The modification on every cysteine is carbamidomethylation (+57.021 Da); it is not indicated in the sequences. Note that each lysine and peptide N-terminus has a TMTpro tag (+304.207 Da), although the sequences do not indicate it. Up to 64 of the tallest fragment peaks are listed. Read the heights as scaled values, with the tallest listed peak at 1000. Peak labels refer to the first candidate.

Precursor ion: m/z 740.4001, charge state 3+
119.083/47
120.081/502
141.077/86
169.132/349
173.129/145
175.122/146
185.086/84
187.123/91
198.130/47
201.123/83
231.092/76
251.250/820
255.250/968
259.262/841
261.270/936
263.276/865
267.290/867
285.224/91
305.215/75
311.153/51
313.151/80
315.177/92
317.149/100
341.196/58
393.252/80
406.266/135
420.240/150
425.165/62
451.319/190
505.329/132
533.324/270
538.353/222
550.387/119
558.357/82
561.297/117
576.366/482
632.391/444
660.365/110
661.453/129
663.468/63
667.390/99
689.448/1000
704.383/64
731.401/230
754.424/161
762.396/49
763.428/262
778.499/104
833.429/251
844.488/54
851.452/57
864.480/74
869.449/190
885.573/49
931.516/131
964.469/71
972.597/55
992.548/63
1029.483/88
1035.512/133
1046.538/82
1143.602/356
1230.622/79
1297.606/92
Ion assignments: 451.319 (y1) | 538.353 (y2) | 667.390 (y3) | 754.424 (y4) | 869.449 (y5) | 1029.483 (y6) | 505.329 (b2) | 576.366 (b3) | 689.448 (b4) | 885.573 (b6) | 972.597 (b7) | 851.452 (y5-H2O) | 558.357 (b3-H2O) | 661.453 (a4) | 120.081 (immonium F) | 305.215 (tag ion)
Rank 1: LSAIPVSAFCDSESK (confident)
PTMs: only the fixed ones | Elemental formula: C85[13C]14H161N19[15N]4O31S | Calculated mass: 2218.1801 Da | Precursor error: -0.7 ppm | Explained intensity: 25% | Bonds covered: 11 of 14 | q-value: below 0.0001 | Source protein: cysteine-S-conjugate beta-lyase (I79_018234, G3I459) | Residues: 55-69 | Observed mass: 2218.178 Da | Residues whose order the peaks leave open: L1-S2, P5-V6, A8-F9

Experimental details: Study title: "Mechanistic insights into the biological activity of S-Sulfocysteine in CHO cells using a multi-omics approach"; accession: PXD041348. The specimen is from Cricetulus griseus. Digestion enzyme: trypsin. Acquisition was done on timsTOF Pro.